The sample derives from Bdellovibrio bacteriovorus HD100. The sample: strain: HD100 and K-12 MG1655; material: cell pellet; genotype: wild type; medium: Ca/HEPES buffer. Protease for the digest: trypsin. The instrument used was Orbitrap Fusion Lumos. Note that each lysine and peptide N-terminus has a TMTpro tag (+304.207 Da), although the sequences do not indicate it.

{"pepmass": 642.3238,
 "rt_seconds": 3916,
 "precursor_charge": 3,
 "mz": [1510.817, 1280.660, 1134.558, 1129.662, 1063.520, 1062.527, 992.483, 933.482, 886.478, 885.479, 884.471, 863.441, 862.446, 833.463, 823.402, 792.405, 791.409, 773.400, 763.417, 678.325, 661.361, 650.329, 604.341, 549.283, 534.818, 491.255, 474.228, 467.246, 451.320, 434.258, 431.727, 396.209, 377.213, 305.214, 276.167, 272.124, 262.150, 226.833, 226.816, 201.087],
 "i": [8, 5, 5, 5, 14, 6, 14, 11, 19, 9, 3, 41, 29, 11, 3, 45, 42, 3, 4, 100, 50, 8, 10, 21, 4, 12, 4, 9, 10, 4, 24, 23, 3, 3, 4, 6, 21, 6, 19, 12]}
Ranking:
1. EDEIAAEAMGINTTR (0.99)
Mods: only the fixed ones
Elemental formula: C73[13C]7H134N20[15N]2O30S
Monoisotopic mass: 1923.9532 Da
Precursor error: -1.9 ppm
Share of listed intensity explained: 72%
Bonds covered: 13 of 14
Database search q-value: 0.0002
Protein: Branched-chain amino acid ABC transporter, permease protein (Bd3387, Q6MHZ7)
Taxon: Bdellovibrio bacteriovorus
Observed mass: 1923.950 Da
Fragment ions: 276.167 (y2 +TR) | 377.213 (y3 +T) | 491.255 (y4 +N) | 604.341 (y5 +I) | 661.361 (y6 +G) | 792.405 (y7 +M) | 863.441 (y8 +A) | 992.483 (y9 +E) | 1063.520 (y10 +A) | 1134.558 (y11 +A) | 434.258 (b1 +E) | 549.283 (b2 +D) | 678.325 (b3 +E) | 791.409 (b4 +I) | 862.446 (b5 +A) | 933.482 (b6 +A) | 1062.527 (b7 +E) | 474.228 (y4-NH3) | 773.400 (b4-H2O) | 650.329 (a3) | 763.417 (a4) | 201.087 (internal AE) | 272.124 (internal AAE) | 305.214 (tag ion)